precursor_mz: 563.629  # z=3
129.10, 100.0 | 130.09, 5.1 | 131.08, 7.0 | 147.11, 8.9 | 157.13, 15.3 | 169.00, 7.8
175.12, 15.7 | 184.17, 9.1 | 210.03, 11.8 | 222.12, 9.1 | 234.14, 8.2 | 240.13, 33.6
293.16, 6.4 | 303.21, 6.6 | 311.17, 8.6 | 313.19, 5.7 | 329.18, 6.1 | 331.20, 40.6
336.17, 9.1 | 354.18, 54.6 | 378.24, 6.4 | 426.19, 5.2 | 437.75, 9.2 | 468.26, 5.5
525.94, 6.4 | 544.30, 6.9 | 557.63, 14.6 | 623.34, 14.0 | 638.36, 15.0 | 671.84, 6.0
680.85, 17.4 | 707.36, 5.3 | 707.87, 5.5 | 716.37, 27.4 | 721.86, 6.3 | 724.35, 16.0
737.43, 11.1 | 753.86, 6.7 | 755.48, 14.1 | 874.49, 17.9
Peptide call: EKAN[+0.9840]GNTVHVGIHPSK (0.98)
Mods: deamidation on N4; Elemental formula: C72H117N23O24; Intensity explained: 63%; Bonds covered: 10 of 15
Fragment annotation: 147.11 (y1+ +K) | 234.14 (y2+ +S) | 331.20 (y3+ +P) | 468.26 (y4+ +H) | 638.36 (y6+ +GI) | 737.43 (y7+ +V) | 874.49 (y8+ +H) | 437.75 (y8++) | 623.34 (y12++) | 680.85 (y13++ +N[+0.9840]) | 716.37 (y14++ +A) | 329.18 (b3+ +EKA) | 129.10 (y1-H2O+) | 130.09 (y1-NH3+) | 313.19 (y3-H2O+) | 671.84 (y13-H2O++) | 707.36 (y14-H2O++) | 240.13 (b2-H2O+) | 311.17 (b3-H2O+) | 426.19 (b4-H2O+) | 557.63 (precursor-H2O+++) | 707.87 (y14-H2O++ isotope)

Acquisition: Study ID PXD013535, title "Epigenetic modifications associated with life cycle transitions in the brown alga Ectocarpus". Material from Ectocarpus siliculosus was analysed. Recorded for this sample: strain: Ec32; material: histones from isolated nuclei; extract: acid-extracted histones, SDS-PAGE gel band, protease digest. Protein cleavage by trypsin. For these measurements the instrument was Q Exactive HF-X and fragmentation was done by HCD.